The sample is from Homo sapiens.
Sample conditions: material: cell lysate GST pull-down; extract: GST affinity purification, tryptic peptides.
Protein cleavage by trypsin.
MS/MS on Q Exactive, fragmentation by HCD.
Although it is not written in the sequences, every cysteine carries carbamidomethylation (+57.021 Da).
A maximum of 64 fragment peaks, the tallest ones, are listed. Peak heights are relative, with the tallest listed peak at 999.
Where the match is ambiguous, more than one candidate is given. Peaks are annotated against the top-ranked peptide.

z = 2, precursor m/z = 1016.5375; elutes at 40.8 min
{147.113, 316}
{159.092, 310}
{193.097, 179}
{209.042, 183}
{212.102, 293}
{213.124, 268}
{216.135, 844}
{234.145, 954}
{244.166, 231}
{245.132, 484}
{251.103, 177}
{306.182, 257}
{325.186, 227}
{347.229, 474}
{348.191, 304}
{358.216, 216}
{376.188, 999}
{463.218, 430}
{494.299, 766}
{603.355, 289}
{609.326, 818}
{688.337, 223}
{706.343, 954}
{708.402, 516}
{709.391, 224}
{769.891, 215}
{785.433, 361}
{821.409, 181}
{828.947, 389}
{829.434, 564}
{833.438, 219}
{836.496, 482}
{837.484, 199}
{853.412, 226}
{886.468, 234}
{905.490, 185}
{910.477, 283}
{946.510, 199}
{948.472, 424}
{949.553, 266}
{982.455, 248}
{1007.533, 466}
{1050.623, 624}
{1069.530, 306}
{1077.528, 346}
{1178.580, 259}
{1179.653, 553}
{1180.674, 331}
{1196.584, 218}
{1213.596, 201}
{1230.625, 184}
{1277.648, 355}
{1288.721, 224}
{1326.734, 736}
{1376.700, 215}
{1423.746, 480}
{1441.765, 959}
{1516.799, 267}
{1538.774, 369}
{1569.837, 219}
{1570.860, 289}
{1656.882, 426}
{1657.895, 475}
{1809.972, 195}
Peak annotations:
147.11: y1 +K
234.15: y2 +S
347.23: y3 +L
494.30: y4 +F
609.33: y5 +D
708.40: y6 +V
836.50: y7 +K
1050.62: y9 +TL
1179.65: y10 +E
1326.73: y11 +F
1441.77: y12 +D
1569.84: y13 +K
785.43: y13^2
1656.88: y14 +S
828.95: y14^2
910.48: y15^2 +Y
213.12: b2 +[Formyl]-IA
376.19: b3 +Y
463.22: b4 +S
706.34: b6 +KD
853.41: b7 +F
982.46: b8 +E
1196.58: b10 +TL
1423.75: b12 +KV
1538.77: b13 +D
769.89: b13^2
216.14: y2-18
688.34: b6-18
1178.58: b10-18
348.19: a3
1007.53: p-18^2
251.10: internal YS
1657.90: y14 iso1
Likeliest peptide: [Formyl]-IAYSKDFETLKVDFLSK (fairly confident, 90%)
Modifications: formylation on the N-terminus
Formula: C95H146N20O29
Mass error: +2.0 ppm
Explained intensity: 66%
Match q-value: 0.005
Taxon: Schistosoma japonicum
Stretches of unproven order: I1-A2, T9-L10